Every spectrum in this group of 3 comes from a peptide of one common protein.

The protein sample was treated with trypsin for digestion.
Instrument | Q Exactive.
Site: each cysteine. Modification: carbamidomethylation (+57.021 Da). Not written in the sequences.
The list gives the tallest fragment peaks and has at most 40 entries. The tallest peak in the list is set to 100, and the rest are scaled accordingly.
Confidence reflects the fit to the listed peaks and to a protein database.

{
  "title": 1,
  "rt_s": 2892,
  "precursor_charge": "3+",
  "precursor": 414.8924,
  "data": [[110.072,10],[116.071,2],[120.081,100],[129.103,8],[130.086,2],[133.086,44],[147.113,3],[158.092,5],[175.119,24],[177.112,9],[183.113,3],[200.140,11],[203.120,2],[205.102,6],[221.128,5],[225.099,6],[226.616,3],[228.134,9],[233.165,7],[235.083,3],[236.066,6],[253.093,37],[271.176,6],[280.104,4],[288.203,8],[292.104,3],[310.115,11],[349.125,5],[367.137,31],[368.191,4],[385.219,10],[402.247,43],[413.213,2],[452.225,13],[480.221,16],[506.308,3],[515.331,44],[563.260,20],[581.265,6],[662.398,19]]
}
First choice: DHGGITFLNLR, 0.99
Ions assigned: {"175.12": "y1", "288.20": "y2", "402.25": "y3", "515.33": "y4", "662.40": "y5", "253.09": "b2", "310.12": "b3", "367.14": "b4", "480.22": "b5", "581.27": "b6", "158.09": "y1-17", "271.18": "y2-17", "385.22": "y3-17", "235.08": "b2-18", "292.10": "b3-18", "349.13": "b4-18", "563.26": "b6-18", "225.10": "a2", "452.23": "a5", "200.14": "internal-LN-28", "228.13": "internal-LN", "110.07": "imm. H", "120.08": "imm. F"}

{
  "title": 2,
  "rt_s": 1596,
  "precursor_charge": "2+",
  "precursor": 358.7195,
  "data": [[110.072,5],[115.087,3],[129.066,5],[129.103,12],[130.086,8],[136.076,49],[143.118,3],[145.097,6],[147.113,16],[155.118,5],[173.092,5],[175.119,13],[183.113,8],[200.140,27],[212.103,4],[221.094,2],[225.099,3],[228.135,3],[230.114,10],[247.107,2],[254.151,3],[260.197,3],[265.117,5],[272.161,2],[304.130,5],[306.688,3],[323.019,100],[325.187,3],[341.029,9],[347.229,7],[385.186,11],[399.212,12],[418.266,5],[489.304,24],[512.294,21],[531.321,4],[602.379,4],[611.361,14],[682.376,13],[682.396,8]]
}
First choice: NLAASLK, 0.99
Ions assigned: {"147.11": "y1", "260.20": "y2", "347.23": "y3", "418.27": "y4", "489.30": "y5", "228.14": "b2", "129.10": "y1-18", "130.09": "y1-17", "200.14": "a2", "212.10": "internal-AAS-18", "230.11": "internal-AAS", "254.15": "internal-ASL-18", "272.16": "internal-ASL"}
Probable second peptide in the scan: AGYTAVISHR/3 at m/z 358.86, with b2 129.07, y1 175.12, y3 399.21, y4 512.29, y5 611.36, y6 682.40

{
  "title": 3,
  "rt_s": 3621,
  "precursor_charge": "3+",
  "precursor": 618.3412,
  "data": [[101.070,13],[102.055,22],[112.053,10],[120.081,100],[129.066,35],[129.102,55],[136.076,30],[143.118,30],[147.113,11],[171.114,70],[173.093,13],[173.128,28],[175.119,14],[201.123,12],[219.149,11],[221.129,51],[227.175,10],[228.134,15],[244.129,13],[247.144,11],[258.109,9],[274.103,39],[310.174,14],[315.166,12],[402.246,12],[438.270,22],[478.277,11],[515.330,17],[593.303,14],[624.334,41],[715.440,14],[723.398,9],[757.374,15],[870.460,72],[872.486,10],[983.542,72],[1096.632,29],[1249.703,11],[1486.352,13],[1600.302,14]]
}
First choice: LGAETGDLILFVADKYK, 0.99
Ions assigned: {"147.11": "y1", "310.17": "y2", "438.27": "y3", "624.33": "y5", "723.40": "y6", "1096.63": "y9", "171.11": "b2", "757.37": "b8", "870.46": "b9", "983.54": "b10", "129.10": "y1-18", "143.12": "a2", "101.07": "internal-GA-28", "129.07": "internal-GA", "219.15": "internal-FV-28", "227.18": "internal-LI", "244.13": "internal-DK", "247.14": "internal-FV", "258.11": "internal-GAE", "274.10": "internal-TGD", "315.17": "internal-ADK", "102.06": "imm. E", "120.08": "imm. F", "136.08": "imm. Y"}

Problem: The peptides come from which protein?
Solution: Aspartate--tRNA(Asp/Asn) ligase (aspS, S6A155, Treponema pedis).

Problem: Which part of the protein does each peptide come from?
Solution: DHGGITFLNLR (33-43), NLAASLK (63-69), LGAETGDLILFVADKYK (386-402).

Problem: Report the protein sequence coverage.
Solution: That is 35 of 588 residues, so 6%.